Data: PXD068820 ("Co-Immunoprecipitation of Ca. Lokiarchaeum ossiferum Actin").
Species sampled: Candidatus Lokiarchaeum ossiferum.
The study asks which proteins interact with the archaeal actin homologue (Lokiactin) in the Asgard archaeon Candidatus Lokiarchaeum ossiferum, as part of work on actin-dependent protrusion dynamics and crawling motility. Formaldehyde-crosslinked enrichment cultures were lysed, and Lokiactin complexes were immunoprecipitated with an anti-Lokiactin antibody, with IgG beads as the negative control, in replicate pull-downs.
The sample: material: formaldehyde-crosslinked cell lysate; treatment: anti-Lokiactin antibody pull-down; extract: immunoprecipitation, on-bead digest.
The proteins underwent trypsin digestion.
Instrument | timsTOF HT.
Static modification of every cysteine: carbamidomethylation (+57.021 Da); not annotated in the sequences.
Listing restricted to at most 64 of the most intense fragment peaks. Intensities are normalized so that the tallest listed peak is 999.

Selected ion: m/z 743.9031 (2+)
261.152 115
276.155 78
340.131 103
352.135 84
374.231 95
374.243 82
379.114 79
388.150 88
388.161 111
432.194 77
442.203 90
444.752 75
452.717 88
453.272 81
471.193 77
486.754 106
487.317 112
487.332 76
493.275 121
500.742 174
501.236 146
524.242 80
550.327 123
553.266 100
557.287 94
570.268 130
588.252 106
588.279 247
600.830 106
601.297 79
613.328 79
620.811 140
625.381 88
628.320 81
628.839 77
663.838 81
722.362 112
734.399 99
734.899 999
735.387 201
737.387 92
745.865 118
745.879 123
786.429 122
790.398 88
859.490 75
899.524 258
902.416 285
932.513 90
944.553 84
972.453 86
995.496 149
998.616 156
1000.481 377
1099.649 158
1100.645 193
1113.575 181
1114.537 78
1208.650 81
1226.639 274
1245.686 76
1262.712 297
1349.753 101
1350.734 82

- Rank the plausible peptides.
  HSYTVQANVILNK
Certainty: 0.99

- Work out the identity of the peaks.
  734.899 [precursor-H2O^2+] | 1000.481 [b9] | 1262.712 [y11] | 1226.639 [b11] | 899.524 [y8] | 588.279 [b5] | 735.387 [precursor-NH3^2+] | 1100.645 [y10 M+1] | 1113.575 [b10] | 500.742 [b9^2+] | 1099.649 [y10] | 998.616 [y9] | 570.268 [b5-H2O] | 550.327 [y10^2+] | 261.152 [y2] | 487.317 [y4] | 388.161 [b3] | 1349.753 [y12] | 557.287 [b10^2+] | 442.203 [b8-H2O^2+] | 374.243 [y3] | 1208.650 [b11-H2O] | 471.193 [b4-H2O] | 1245.686 [y11-NH3]

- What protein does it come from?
  2,3,4,5-tetrahydropyridine-2,6-dicarboxylate N-acetyltransferase (NEF87_003613, A0ABY6HVG8), residues 6 to 18.

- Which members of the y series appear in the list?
  y2, y3, y4, y8, y9, y10, y11 and y12.

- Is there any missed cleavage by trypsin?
  The peptide contains none.